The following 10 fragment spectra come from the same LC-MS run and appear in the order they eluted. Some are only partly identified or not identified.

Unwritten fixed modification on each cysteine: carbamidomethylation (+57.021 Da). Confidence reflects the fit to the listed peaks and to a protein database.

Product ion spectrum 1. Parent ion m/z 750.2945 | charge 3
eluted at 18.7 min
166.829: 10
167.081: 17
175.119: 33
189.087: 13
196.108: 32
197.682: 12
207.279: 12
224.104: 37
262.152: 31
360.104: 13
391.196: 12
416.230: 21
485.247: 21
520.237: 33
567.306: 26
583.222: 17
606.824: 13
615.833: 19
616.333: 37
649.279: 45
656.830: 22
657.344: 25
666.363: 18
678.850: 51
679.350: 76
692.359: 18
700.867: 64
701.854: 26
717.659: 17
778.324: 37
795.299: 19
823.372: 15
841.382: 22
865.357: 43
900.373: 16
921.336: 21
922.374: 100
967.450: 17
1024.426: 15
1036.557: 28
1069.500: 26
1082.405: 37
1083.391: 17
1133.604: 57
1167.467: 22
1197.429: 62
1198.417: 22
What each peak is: y8 at 922.374 | y10 at 1197.429 | y5 at 649.279 | y7 at 865.357 | y6 at 778.324 | y9 at 1082.405 | y4 at 520.237 | y1 at 175.119 | y2 at 262.152 | b11-H3PO4 at 1069.500 | b11 at 1167.467 | b9-H3PO4 at 841.382 | b4 at 416.230 | b5-H3PO4 at 485.247 | b9-H2O at 921.336 | b7 at 795.299 | b5 at 583.222 | y3 at 391.196
Candidate: SATRS(ph)PDSGLDCGSEEEESR [0.75]; S(ph)ATRSPDSGLDCGSEEEESR [0.15]; SAT(ph)RSPDSGLDCGSEEEESR [0.10]
Source protein: RIMS-binding protein 2 (Rimbp2, A0A571BDA2); Observed mass: 2247.862 Da

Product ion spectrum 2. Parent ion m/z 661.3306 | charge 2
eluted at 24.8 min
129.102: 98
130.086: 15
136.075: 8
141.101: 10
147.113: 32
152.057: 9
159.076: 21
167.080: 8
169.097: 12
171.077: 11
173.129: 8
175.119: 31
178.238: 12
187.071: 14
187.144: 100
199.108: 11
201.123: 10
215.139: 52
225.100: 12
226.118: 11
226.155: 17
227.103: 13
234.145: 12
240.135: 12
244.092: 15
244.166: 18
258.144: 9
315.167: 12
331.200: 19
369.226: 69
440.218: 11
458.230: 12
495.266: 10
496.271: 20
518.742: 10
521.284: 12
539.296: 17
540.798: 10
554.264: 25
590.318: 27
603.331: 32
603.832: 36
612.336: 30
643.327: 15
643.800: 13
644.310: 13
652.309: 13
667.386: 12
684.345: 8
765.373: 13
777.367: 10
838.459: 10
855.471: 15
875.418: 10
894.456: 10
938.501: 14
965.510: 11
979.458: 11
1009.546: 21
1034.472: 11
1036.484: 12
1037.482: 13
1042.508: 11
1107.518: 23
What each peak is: a2 at 187.144 | y3 at 369.226 | b2 at 215.139 | y1 at 175.119 | parent-H3PO4 2+ at 612.336 | y10 2+ at 554.264 | y10 at 1107.518 | y10-H3PO4 at 1009.546 | y5-H3PO4 at 539.296 | int(AGD) at 244.092 | y9-H3PO4 at 938.501 | y6 at 765.373 | y9 isotope at 1037.482 | b7-H2O at 667.386 | y9 at 1036.484 | b5 at 458.230 | y8 at 979.458 | b5-H2O at 440.218 | y9 2+ at 518.742
Candidate: TLAGDVKTS(ph)PPR [0.95]
Modifications: phosphorylation on S9; Monoisotopic mass: 1320.6439 Da; Intensity explained: 41%; Backbone bonds with an ion: 7 of 11; Source protein: AKT-interacting protein (Aktip, Q64362); Observed mass: 1320.647 Da

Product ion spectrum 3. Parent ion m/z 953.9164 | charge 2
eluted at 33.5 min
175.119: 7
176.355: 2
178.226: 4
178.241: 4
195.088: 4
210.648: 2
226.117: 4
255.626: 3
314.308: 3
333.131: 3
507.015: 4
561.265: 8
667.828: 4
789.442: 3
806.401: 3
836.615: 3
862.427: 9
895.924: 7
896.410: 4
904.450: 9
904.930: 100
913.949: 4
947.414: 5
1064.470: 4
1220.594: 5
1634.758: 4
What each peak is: parent-H3PO4 2+ at 904.930 | y8 at 862.427 | y5 at 561.265 | y1 at 175.119 | b9-H3PO4 at 947.414 | y11 at 1220.594 | y10 at 1064.470 | b16-H3PO4 at 1634.758 | y13 2+ at 667.828
Candidate: YS(ph)LEGGRSDSTIPSSDR [0.85]
Modifications: phosphorylation on S2; Monoisotopic mass: 1905.8106 Da; Intensity explained: 68%; Backbone bonds with an ion: 6 of 16; Source protein: Isoform 2 of Ankyrin-2 (Ank2, Q8C8R3-2); Observed mass: 1905.818 Da

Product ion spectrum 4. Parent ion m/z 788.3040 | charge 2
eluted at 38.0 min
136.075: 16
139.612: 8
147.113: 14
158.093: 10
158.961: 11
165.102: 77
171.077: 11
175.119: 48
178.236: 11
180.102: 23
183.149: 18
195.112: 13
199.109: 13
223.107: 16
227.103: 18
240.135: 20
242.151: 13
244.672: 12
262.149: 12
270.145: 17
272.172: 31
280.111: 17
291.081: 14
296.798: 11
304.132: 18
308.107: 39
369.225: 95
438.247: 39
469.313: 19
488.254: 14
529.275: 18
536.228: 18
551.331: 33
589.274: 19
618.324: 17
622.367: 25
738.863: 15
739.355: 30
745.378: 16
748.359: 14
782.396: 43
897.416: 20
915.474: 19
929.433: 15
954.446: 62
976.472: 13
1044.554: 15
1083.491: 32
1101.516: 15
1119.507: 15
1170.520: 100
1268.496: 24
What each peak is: y11-H3PO4 at 1170.520 | y3 at 369.225 | y9-H3PO4 at 954.446 | y1 at 175.119 | y7-H3PO4 at 782.396 | b2 at 308.107 | y4-H3PO4 at 438.247 | y5-H3PO4 at 551.331 | y10-H3PO4 at 1083.491 | y2 at 272.172 | y6-H3PO4 at 622.367 | y11 at 1268.496 | y8-H3PO4 at 897.416 | y4 at 536.228 | a2 at 280.111 | int(PP) at 195.112 | y1-NH3 at 158.093
Candidate: FCSEGDCAIS(ph)PPR [0.99]
Modifications: phosphorylation on S10; Monoisotopic mass: 1574.5895 Da; Intensity explained: 52%; Backbone bonds with an ion: 5 of 12; Source protein: PH and SEC7 domain-containing protein 1 (Psd, Q5DTT2); Observed mass: 1574.593 Da

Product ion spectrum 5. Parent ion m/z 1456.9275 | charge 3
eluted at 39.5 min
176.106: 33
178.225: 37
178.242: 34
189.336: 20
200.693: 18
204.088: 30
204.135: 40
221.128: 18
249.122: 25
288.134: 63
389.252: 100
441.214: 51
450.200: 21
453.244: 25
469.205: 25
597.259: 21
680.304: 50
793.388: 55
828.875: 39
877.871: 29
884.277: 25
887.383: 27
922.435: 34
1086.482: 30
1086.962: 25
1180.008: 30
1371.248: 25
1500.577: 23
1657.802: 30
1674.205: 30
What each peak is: -
Candidate: no confident match
Observed mass: 4367.761 Da

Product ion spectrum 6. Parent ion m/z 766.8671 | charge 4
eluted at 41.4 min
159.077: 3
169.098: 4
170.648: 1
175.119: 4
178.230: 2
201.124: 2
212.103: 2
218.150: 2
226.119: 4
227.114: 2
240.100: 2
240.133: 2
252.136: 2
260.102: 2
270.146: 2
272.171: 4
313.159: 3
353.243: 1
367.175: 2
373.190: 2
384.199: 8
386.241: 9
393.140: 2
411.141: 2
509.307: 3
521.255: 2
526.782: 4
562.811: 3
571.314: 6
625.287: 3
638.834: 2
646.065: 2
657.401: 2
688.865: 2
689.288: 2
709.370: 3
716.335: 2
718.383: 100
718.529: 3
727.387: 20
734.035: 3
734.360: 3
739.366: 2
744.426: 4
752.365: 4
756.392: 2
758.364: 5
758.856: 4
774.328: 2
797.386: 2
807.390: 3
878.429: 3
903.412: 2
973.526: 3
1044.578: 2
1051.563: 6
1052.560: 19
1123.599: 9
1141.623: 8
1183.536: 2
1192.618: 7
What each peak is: y4 at 386.241 | y12 at 1141.623 | y12 2+ at 571.314 | y8 at 744.426 | b2 at 159.077 | y10 at 973.526 | int(PAA) at 240.133 | y11 at 1044.578 | y2 at 218.150 | int(ATP) at 270.146 | int(ATP-H2O) at 252.136 | y7 at 657.401 | y2-NH3 at 201.124
Candidate: SATPATDGRAT(ph)PATEESTVPATQSSALPAAK [0.35]; SAT(ph)PATDGRATPATEESTVPATQSSALPAAK [0.30]; SATPATDGRATPATEES(ph)TVPATQSSALPAAK [0.10]; SATPAT(ph)DGRATPATEESTVPATQSSALPAAK [0.05]
Observed mass: 3063.439 Da

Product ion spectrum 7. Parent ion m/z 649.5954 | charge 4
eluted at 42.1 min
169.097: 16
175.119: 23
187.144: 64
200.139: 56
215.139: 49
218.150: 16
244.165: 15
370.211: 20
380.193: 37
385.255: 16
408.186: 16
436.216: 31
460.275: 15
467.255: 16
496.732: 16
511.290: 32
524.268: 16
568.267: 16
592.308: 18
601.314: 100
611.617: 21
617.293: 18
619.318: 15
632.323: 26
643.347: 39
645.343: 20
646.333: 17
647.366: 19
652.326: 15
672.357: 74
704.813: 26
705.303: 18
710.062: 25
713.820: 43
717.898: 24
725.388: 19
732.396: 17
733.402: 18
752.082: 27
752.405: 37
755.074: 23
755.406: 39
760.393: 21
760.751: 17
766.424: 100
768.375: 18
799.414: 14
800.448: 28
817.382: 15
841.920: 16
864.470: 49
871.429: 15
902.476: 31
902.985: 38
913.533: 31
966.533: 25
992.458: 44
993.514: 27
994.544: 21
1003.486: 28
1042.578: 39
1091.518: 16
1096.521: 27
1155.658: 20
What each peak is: y14 2+ at 766.424 | y6 at 672.357 | b2 at 200.139 | y9 at 1042.578 | y17 2+ isotope at 902.985 | int(HLE) at 380.193 | y14 3+ at 511.290 | y8 at 913.533 | y17 2+ at 902.476 | y7 at 800.448 | y18 2+ at 966.533 | y20 3+ at 710.062 | y13 2+ at 717.898 | y10 at 1155.658 | parent-NH3 4+ at 645.343 | b4-H3PO4 at 370.211 | b16 2+ at 841.920 | y2 at 218.150 | b5-H3PO4 at 467.255 | b13 2+ at 652.326 | int(PAAHLE) at 619.318 | y4 at 460.275 | y22 3+ at 799.414
Candidate: AKTS(ph)PVKSNAPAAHLEIKPDELAK [0.75]; AKT(ph)SPVKSNAPAAHLEIKPDELAK [0.10]; AKTSPVKS(ph)NAPAAHLEIKPDELAK [0.10]
Source protein: SPATS2-like protein (Spats2l, Q91WJ7); Observed mass: 2594.352 Da

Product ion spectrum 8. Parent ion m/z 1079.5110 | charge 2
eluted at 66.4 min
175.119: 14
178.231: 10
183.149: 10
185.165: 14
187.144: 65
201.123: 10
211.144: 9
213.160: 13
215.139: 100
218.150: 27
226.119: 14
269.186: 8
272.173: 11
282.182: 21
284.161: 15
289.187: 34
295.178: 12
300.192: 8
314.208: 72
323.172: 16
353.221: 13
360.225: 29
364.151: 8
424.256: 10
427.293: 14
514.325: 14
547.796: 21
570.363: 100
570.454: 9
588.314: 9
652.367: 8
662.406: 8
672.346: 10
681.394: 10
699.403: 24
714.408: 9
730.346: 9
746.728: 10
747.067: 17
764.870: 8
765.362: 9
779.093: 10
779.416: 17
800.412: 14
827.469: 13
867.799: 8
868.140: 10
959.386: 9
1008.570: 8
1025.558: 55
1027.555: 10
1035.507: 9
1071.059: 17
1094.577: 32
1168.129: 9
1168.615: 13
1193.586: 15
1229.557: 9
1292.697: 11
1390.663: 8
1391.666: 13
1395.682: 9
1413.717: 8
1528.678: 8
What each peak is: b2 at 215.139 | y6 at 570.363 | b3 at 314.208 | a2 at 187.144 | y10 at 1025.558 | y3 at 289.187 | y11-H3PO4 at 1094.577 | y4 at 360.225 | y2 at 218.150 | y7 at 699.403 | int(PLA) at 282.182 | y11-H3PO4 2+ at 547.796 | b5 at 514.325 | b4 at 427.293 | int(LV-CO) at 185.165 | int(LV) at 213.160 | y13 isotope at 1391.666 | y8 at 827.469 | int(PLAA) at 353.221 | y13-H3PO4 at 1292.697 | y2-NH3 at 201.123 | int(PLAAA) at 424.256 | int(PL-CO) at 183.149 | y7-H2O at 681.394 | y14-H3PO4 2+ at 730.346 | int(PL) at 211.144 | y13 at 1390.663 | int(VLS) at 300.192
Candidate: TLVLSSS(ph)PTS(ph)PTQEPLAAAK [0.95]
Modifications: phosphorylation on S7 and phosphorylation on S10; Monoisotopic mass: 2157.0007 Da; Intensity explained: 66%; Backbone bonds with an ion: 12 of 19; Source protein: Rab-3A-interacting protein (Rab3ip, Q68EF0); Observed mass: 2157.007 Da

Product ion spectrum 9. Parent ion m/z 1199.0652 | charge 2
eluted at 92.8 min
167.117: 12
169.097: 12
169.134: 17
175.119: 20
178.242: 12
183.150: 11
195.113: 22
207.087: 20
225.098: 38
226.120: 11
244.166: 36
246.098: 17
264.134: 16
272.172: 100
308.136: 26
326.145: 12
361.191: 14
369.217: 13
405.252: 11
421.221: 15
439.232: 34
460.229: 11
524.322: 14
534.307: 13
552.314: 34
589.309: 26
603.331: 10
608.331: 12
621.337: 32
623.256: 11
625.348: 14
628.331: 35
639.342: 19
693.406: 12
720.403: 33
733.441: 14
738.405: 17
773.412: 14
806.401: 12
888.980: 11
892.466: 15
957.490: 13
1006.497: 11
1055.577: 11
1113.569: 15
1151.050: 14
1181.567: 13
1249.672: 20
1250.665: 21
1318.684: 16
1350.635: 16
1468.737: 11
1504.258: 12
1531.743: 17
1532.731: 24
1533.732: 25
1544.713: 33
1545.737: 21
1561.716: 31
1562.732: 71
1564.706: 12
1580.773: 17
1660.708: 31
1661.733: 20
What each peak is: y2 at 272.172 | b2 at 225.098 | b5 at 552.314 | b4 at 439.232 | b7-H2O at 720.403 | b6-H2O at 621.337 | b3-H2O at 308.136 | y1 at 175.119 | b2-H2O at 207.087 | b6 at 639.342 | b4-H2O at 421.221 | a5 at 524.322 | b5-H2O at 534.307 | b3 at 326.145 | y5 at 623.256
Candidate: HSTLLSVPDSTLASMFSPSS(ph)PR [0.85]
Modifications: phosphorylation on S20; Monoisotopic mass: 2396.1083 Da; Intensity explained: 32%; Backbone bonds with an ion: 8 of 21; Source protein: BTB/POZ domain-containing protein KCTD8 (Kctd8, Q50H33); Observed mass: 2396.116 Da

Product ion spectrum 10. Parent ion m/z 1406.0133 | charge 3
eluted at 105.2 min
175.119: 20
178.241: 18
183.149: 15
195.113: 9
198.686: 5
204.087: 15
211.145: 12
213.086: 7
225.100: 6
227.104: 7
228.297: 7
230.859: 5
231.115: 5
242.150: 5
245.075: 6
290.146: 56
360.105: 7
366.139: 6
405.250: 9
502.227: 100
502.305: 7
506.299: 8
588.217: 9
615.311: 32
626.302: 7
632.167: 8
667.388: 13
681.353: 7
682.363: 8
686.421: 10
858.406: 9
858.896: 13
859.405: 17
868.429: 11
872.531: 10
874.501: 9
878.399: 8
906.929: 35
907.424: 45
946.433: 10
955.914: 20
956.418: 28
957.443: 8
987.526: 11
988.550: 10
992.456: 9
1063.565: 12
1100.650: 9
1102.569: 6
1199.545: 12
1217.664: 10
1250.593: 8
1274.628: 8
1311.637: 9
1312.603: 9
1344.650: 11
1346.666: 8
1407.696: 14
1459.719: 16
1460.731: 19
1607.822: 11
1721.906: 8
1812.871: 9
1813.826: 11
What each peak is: y4 at 502.227 | y2 at 290.146 | y5 at 615.311 | y1 at 175.119 | b14 isotope at 1460.731 | y7-H2O at 859.405 | b14 at 1459.719 | a2 at 183.149 | b2 at 211.145 | y8-H3PO4 at 946.433 | b9 at 872.531 | b7 at 686.421 | b11 at 1100.650 | b4 at 405.250 | b5 at 502.305 | int(DED) at 360.105
Candidate: IPPPPLASVDLDEDFLFTEPLPPPLEFANS(ph)FDIPDDR [0.90]
Modifications: phosphorylation on S30; Monoisotopic mass: 4215.0017 Da; Intensity explained: 40%; Backbone bonds with an ion: 11 of 36; Source protein: SH3 and multiple ankyrin repeat domains protein 2 (Shank2, Q80Z38); Observed mass: 4215.018 Da

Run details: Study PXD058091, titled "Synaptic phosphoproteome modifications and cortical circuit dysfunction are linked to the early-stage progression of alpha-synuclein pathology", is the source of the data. Sample from Mus musculus. Mice were injected in the cortex or striatum with mouse alpha-synuclein preformed fibrils (PFFs) or monomeric alpha-synuclein as control to model early synucleinopathy. Phosphoproteomics of sensorimotor cortex homogenates 3 months post-injection compares PFF- versus monomer-injected animals for each injection site. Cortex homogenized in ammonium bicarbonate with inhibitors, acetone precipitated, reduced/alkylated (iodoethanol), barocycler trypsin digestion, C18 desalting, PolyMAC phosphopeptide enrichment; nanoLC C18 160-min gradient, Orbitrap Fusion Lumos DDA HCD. The proteins had been digested by trypsin. Setup: Orbitrap Fusion Lumos, HCD.